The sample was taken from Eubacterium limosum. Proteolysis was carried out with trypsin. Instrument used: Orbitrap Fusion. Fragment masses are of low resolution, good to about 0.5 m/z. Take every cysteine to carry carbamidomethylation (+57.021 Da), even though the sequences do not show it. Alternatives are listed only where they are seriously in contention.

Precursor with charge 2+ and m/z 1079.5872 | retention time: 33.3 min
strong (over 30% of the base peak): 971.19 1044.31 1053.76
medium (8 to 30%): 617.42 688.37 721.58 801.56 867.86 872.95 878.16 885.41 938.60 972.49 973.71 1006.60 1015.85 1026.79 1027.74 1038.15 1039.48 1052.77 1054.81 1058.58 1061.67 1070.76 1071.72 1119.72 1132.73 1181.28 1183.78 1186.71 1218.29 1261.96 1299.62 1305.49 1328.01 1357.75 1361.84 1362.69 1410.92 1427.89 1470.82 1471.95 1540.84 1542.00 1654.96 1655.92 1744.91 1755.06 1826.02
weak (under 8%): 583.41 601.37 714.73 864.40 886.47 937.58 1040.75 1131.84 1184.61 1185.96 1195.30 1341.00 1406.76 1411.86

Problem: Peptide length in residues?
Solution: 19 amino acid residues.

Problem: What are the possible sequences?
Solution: KFIDNIQIFTHLANVADAK
Match confidence: confident, 99%

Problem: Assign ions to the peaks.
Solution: 601.37 is b5-NH3; 617.42 is y6; 688.37 is y7; 714.73 is y13(2+); 801.56 is y8; 878.16 is b15(2+); 885.41 is y16(2+); 938.60 is y9; 971.19 is b17(2+); 972.49 is b8; 1006.60 is b18(2+) or y18-H2O(2+); 1015.85 is y18(2+); 1039.48 is y10; 1070.76 is precursor-H2O(2+); 1119.72 is b9; 1186.71 is y11; 1299.62 is y12; 1357.75 is b11; 1427.89 is y13; 1470.82 is b12; 1471.95 is b12 iso1; 1540.84 is y14; 1542.00 is b13; 1654.96 is y15; 1755.06 is b15; 1826.02 is b16